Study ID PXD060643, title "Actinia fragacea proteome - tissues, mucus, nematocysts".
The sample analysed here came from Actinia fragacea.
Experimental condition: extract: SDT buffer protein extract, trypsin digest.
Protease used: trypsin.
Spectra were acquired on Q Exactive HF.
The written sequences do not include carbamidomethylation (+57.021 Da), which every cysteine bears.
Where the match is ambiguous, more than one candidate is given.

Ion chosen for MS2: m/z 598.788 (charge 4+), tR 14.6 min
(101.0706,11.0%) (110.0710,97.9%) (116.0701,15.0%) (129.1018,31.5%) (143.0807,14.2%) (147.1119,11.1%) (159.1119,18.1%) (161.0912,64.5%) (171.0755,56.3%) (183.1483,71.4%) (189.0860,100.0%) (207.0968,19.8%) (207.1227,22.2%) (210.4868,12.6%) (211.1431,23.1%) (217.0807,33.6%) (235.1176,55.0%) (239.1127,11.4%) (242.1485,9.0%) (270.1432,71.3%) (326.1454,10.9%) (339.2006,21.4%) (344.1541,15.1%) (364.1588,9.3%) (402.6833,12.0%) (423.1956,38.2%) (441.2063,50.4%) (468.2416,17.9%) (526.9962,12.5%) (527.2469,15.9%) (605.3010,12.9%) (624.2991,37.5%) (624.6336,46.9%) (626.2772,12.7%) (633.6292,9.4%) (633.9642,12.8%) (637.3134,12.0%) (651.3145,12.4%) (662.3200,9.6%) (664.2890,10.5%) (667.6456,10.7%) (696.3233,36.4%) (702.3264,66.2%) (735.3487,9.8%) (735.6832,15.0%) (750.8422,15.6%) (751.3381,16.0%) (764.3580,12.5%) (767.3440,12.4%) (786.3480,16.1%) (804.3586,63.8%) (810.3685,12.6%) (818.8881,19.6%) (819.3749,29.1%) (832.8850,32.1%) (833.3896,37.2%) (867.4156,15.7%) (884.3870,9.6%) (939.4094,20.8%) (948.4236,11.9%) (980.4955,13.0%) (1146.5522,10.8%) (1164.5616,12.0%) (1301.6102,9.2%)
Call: TSVPIQEHGVQSSTHPEHPHTS
Confidence in the match: high
Close rivals: none found
Modified residues: none
Chemical formula: C101H154N32O36
Calculated monoisotopic mass: 2391.1203 Da
Backbone bonds with an ion: 9 of 21
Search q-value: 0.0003
From protein: Alpha-endosulfine-like (LOC116300093, A0A6P8IBL8)
What each peak is: 189.09 b2, 110.07 Imm-H, 183.15 int(PI-CO), 270.14 b3-H2O, 702.33 y19+++, 161.09 a2, 804.36 y7, 171.08 b2-H2O, 235.12 int(HP), 441.21 y4, 423.20 y4-H2O, 819.37 y15++, 211.14 int(PI), 207.12 int(HP-CO), 339.20 int(PIQ), 939.41 y17-NH3++, 207.10 y2, 468.24 int(PIQE), 786.35 y7-H2O, 751.34 y14++ isotope, 527.25 y19++++ isotope, 750.84 y14++, 344.15 y3, 735.68 y20+++ isotope, 605.30 int(PIQEH), 810.37 y15-H2O++, 764.36 y21+++, 527.00 y19++++, 651.31 b18+++, 402.68 y7++, 239.11 int(TH), 101.07 Imm-Q, 326.15 y3-H2O, 664.29 y12-NH3++, 735.35 y20+++, 662.32 int(PIQEHG), 364.16 int(HPE), 242.15 int(IQ)